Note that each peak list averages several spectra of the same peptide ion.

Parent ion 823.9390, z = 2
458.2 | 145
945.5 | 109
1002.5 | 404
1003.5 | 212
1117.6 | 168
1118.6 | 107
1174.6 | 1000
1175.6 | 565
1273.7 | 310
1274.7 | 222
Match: TNSAVGDGTTTAIVLAR - very likely
Chemical formula: C68H119N21O26
Matched intensity: 100%
Cleavages seen: 6 of 16
Stretches of unproven order: T1-A4, T9-I13, V14-R17
Fragment annotation: 458.2 -> y4+ | 945.5 -> y9+ | 1002.5 -> y10+ | 1003.5 -> y10+ isotope | 1117.6 -> y11+ | 1118.6 -> y11+ isotope | 1174.6 -> y12+ | 1175.6 -> y12+ isotope | 1273.7 -> y13+ | 1274.7 -> y13+ isotope

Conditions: Organism: Zea mays. MS/MS fragmentation: HCD. Fragments were measured at unit resolution, so match them within 0.5 m/z.